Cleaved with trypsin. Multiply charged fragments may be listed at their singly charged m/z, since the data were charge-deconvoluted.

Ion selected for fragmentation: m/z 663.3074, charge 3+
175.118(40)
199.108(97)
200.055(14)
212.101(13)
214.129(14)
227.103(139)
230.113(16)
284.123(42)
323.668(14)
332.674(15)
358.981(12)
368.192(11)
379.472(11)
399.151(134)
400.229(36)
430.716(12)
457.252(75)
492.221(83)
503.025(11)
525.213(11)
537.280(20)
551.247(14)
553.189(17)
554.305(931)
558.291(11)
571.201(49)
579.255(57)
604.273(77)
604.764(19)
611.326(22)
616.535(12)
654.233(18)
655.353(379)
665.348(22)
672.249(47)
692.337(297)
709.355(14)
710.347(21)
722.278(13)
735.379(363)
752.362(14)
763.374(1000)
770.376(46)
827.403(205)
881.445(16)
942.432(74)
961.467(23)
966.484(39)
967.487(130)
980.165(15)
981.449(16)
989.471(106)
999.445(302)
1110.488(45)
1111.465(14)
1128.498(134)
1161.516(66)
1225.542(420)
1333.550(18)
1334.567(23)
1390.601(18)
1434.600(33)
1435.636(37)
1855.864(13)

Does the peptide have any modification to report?
Yes, this peptide carries deamidation on N13.

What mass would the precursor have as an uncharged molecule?
1986.900 Da = 3 × (m/z − 1.00728).

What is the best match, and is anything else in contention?
GRYDSLAPEGDGN[+0.9840]TPGPQR
Reliability: 0.99

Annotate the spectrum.
175.118 is y1 | 400.229 is y3 | 457.252 is y4 | 554.305 is y5 | 655.353 is y6 | 770.376 is y7 | 827.403 is y8 | 942.432 is y9 | 999.445 is y10 | 1128.498 is y11 | 1225.542 is y12 | 214.129 is b2 | 492.221 is b4 | 579.255 is b5 | 692.337 is b6 | 763.374 is b7 | 430.716 is b8++ | 989.471 is b9 | 1161.516 is b11 | 1333.550 is b13 | 1434.600 is b14 | 537.280 is y5-NH3 | 752.362 is y7-H2O | 981.449 is y10-H2O | 1110.488 is y11-H2O | 1111.465 is y11-NH3 | 604.273 is y12-H2O++ | 604.764 is y12-NH3++ | 735.379 is a7 | 199.108 is internal TP | 227.103 is internal PE | 284.123 is internal PEG | 399.151 is internal PEGD | 571.201 is internal PEGDGN[+0.9840]

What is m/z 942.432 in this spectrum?
The peak at m/z 942.432 is assigned to y9, which represents the last 9 residues (DGNTPGPQR), charge 1+.

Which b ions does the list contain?
b2, b4, b5, b6, b7, b8, b9, b11, b13 and b14.